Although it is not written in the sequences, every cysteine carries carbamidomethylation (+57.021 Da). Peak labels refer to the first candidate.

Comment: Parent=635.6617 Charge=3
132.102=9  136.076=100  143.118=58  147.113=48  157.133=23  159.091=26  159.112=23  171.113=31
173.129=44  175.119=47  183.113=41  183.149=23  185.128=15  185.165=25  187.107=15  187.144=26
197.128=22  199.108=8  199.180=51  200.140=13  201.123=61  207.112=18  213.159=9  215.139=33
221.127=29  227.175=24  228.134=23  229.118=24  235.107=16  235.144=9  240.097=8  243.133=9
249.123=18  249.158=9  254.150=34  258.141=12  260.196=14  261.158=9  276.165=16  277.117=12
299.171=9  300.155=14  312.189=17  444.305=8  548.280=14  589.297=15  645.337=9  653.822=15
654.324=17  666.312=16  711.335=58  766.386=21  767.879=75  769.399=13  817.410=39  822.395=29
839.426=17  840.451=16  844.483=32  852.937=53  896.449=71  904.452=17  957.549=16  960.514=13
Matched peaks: 175.119 y(1) +R; 444.305 y(3) +LR; 589.297 y(10)++; 653.822 y(11)++ +E; 711.335 y(12)++ +D; 767.879 y(13)++ +I; 817.410 y(14)++ +V; 852.937 y(15)++ +A; 896.449 y(16)++ +S; 201.123 b(2) +IS; 183.113 b(2)-H2O; 254.150 b(3)-H2O; 173.129 a(2); 654.324 y(11)++ isotope
What it could be:
1. ISAVIDETMTVEGDLRR, low
2. LSAVIDETMTVEGDLRR, low
I/L variants: identical fragment masses.
Measured neutral mass: 1903.963 Da

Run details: Enzymatic digestion was performed using trypsin.